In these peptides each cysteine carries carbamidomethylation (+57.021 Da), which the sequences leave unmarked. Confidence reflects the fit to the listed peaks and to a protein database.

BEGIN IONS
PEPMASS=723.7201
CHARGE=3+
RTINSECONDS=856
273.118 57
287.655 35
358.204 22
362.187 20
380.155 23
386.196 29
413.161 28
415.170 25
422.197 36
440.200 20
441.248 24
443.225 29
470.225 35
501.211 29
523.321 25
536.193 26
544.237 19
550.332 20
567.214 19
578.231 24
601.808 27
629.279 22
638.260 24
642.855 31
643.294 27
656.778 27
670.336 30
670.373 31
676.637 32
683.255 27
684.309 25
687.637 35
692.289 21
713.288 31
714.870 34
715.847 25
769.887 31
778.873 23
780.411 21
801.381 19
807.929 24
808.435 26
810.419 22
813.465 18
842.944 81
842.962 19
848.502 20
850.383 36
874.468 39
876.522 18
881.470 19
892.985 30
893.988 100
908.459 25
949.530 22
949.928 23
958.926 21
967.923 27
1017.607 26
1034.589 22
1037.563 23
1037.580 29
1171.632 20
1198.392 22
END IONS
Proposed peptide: GSQLVASNQLHDAPTKPHIR
How sure: 0.90
PTMs: none
Formula: C93H153N31O29
Calculated mass: 2168.1450 Da
Error: -3.0 ppm
Intensity explained: 16%
Bonds covered: 7 of 19
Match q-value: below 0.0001
Organism: Mus musculus
Order not fixed by the main ion series: G1-Q3, A6-Q9, D12-A13, P14-R20
Assignments: 273.12 -> b(3), 358.20 -> a(4), 386.20 -> b(4), 642.86 -> y(11)²⁺, 842.94 -> y(15)²⁺, 848.50 -> y(7), 1034.59 -> y(9), 1171.63 -> y(10)

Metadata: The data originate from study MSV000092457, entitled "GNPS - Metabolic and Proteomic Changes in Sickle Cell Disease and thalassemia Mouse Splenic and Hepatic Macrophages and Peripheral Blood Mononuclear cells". The sample under study is from Mus musculus. Experimental condition: material: spleen macrophages; health: beta-thalassemia; genotype: Hbbth3/+ (heterozygous beta1/beta2 globin deletion). Peptides were generated by digestion with trypsin. Spectra were acquired on timsTOF Pro 2.